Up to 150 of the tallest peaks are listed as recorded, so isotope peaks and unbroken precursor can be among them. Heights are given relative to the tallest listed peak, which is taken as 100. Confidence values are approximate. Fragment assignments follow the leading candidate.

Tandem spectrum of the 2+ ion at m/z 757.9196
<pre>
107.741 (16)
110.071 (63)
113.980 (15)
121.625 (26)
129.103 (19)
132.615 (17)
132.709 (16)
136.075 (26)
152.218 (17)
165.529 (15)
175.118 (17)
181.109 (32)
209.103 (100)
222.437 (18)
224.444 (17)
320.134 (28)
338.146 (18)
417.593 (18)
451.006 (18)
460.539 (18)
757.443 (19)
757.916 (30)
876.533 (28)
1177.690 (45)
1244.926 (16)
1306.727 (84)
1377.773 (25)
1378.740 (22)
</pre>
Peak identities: immonium H at 110.071 | y1 at 175.118 | a2 at 181.109 | b2 at 209.103 | b3-H2O at 320.134 | b3 at 338.146 | precursor(2+) at 757.916 | y8 at 876.533 | y11 at 1177.690 | y12 at 1306.727 | y13 at 1377.773
Likeliest peptide: HAETTVSAFLGLLR (90%)
Calculated monoisotopic mass: 1513.8253 Da
Precursor mass error: -0.4 ppm
Share of listed intensity explained: 60%
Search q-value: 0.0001
Source protein: Nephrocystin 3-like N-terminal domain-containing protein (ASPBRDRAFT_162737, A0A1L9U5M6)
Organism: Aspergillus brasiliensis

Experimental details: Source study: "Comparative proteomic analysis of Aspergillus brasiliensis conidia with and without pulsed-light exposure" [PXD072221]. Sample: Aspergillus brasiliensis CBS 101740. Recorded for this sample: strain: CBS 101740; material: conidia; treatment: pulsed light; dose: 1.24 J/cm2. Enzymatic digestion was performed using trypsin. Spectra were acquired on Q Exactive HF.